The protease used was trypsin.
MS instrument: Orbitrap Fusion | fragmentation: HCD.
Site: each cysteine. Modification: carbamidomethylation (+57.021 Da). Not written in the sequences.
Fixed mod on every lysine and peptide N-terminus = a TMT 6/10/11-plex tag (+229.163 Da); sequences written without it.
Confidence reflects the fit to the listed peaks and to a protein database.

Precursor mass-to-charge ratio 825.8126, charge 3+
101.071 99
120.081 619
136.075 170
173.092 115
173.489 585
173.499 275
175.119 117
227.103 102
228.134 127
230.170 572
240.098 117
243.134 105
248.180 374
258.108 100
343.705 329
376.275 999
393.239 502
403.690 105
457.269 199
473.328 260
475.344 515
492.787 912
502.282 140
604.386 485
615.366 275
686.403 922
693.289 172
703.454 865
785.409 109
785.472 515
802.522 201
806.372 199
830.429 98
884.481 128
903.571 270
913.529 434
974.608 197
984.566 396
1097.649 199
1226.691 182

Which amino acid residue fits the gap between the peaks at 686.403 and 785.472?
The gap is 99.069, which matches valine (V), residue mass 99.068.

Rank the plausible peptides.
SGQLAVQALEQFATVVEVK
Conf.: secure, 99%

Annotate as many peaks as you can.
376.275: y_1
475.344: y_2
604.386: y_3
703.454: y_4
802.522: y_5
903.571: y_6
974.608: y_7
502.282: b_3
615.366: b_4
686.403: b_5
785.472: b_6
913.529: b_7
984.566: b_8
1097.649: b_9
1226.691: b_10
173.092: AT internal
228.134: VQ internal
240.098: EQ-H2O internal
243.134: LE internal
258.108: EQ internal
101.071: imm. Q
120.081: imm. F
230.170: tag ion

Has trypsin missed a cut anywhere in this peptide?
No site was missed.